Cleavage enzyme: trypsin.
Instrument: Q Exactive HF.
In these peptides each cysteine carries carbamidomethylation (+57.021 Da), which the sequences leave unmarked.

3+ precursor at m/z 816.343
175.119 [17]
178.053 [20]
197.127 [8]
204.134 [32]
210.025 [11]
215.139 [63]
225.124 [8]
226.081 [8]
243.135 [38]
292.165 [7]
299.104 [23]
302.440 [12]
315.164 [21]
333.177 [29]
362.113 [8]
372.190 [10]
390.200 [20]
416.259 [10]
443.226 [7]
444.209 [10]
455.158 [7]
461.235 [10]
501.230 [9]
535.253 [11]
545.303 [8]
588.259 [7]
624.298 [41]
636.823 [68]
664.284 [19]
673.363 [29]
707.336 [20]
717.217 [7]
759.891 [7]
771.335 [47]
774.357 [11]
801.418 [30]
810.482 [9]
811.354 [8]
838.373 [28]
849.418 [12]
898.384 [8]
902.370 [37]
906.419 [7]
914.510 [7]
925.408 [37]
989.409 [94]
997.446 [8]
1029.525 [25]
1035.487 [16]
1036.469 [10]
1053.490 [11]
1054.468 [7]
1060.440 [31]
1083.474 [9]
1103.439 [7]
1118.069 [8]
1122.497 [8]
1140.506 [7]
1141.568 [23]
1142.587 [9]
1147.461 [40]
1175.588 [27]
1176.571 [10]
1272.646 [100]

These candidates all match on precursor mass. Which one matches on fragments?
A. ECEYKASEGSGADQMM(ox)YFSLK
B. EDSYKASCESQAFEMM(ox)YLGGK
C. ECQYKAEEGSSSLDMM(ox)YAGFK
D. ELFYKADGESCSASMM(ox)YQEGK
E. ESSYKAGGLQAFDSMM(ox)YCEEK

D, ELFYKADGESCSASMM(ox)YQEGK.

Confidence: good, 95%
Fragment annotation: 204.134 y2; 215.139 a2; 225.124 b2-H2O; 243.135 b2; 292.165 internal-YK; 315.164 y3-H2O; 333.177 y3; 372.190 b3-H2O; 390.200 b3; 443.226 y4-H2O; 444.209 y4-NH3; 461.235 y4; 535.253 b4-H2O; 624.298 y5; 707.336 y6-CH4SO; 771.335 y6; 838.373 y7-CH4SO; 849.418 b7-H2O; 902.370 y7; 906.419 b8-H2O; 925.408 y8-CH4SO; 989.409 y8; 1035.487 b9-H2O; 1036.469 b9-NH3; 1053.490 b9; 1060.440 y9; 1083.474 y10-CH4SO; 1122.497 b10-H2O; 1140.506 b10; 1147.461 y10